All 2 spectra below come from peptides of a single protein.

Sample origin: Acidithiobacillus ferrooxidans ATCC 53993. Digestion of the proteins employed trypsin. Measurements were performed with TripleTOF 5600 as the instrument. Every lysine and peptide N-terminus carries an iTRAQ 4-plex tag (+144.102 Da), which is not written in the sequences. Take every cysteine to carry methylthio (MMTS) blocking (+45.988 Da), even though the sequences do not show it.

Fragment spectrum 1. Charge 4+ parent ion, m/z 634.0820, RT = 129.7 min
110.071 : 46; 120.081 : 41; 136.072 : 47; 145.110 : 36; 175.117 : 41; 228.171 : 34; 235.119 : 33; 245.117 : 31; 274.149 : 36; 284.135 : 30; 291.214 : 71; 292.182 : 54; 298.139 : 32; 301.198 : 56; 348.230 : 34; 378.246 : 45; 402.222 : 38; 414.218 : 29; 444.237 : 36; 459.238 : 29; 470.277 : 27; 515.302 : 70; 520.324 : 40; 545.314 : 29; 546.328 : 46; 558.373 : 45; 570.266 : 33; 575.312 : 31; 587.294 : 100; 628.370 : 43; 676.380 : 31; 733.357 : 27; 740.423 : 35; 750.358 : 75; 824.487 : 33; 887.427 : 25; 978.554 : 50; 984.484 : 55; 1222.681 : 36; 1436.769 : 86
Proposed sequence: FYPKPGPFVDLPHYPWER (99%)
Peaks accounted for:
110.071 : 46 immonium H; 120.081 : 41 immonium F; 136.072 : 47 ?; 145.110 : 36 whole tag; 175.117 : 41 y1; 228.171 : 34 ?; 235.119 : 33 ?; 245.117 : 31 ?; 274.149 : 36 ?; 284.135 : 30 ?; 291.214 : 71 ?; 292.182 : 54 b1; 298.139 : 32 ?; 301.198 : 56 ?; 348.230 : 34 ?; 378.246 : 45 ?; 402.222 : 38 ?; 414.218 : 29 ?; 444.237 : 36 ?; 459.238 : 29 ?; 470.277 : 27 ?; 515.302 : 70 ?; 520.324 : 40 ?; 545.314 : 29 ?; 546.328 : 46 ?; 558.373 : 45 ?; 570.266 : 33 y4-NH3; 575.312 : 31 ?; 587.294 : 100 y4; 628.370 : 43 ?; 676.380 : 31 ?; 733.357 : 27 ?; 740.423 : 35 ?; 750.358 : 75 y5; 824.487 : 33 b4; 887.427 : 25 y6; 978.554 : 50 b6; 984.484 : 55 y7; 1222.681 : 36 b8; 1436.769 : 86 b10

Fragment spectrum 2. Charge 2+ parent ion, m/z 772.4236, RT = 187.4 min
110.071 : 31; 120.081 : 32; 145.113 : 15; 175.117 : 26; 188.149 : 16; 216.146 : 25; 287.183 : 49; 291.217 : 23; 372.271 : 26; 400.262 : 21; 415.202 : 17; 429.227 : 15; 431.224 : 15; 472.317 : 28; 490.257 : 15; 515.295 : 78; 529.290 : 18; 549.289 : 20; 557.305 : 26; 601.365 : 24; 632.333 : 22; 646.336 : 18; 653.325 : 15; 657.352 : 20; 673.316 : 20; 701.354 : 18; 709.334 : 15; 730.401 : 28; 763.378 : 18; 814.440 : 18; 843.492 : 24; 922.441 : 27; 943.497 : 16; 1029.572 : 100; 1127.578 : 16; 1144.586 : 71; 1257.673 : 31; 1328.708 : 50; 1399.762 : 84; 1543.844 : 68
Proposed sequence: AALDWLEEILAR (99%)
Peaks accounted for:
110.071 : 31 ?; 120.081 : 32 ?; 145.113 : 15 ?; 175.117 : 26 y1; 188.149 : 16 a1; 216.146 : 25 b1; 287.183 : 49 b2; 291.217 : 23 ?; 372.271 : 26 a3; 400.262 : 21 b3; 415.202 : 17 ?; 429.227 : 15 ?; 431.224 : 15 ?; 472.317 : 28 y4; 490.257 : 15 ?; 515.295 : 78 b4; 529.290 : 18 ?; 549.289 : 20 ?; 557.305 : 26 ?; 601.365 : 24 y5; 632.333 : 22 ?; 646.336 : 18 ?; 653.325 : 15 ?; 657.352 : 20 ?; 673.316 : 20 ?; 701.354 : 18 ?; 709.334 : 15 ?; 730.401 : 28 y6; 763.378 : 18 ?; 814.440 : 18 b6; 843.492 : 24 y7; 922.441 : 27 ?; 943.497 : 16 b7; 1029.572 : 100 y8; 1127.578 : 16 y9-NH3; 1144.586 : 71 y9; 1257.673 : 31 y10; 1328.708 : 50 y11; 1399.762 : 84 ?; 1543.844 : 68 prec

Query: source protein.
Type I polyketide synthase (DN052_11300, A0A2W1KGV0).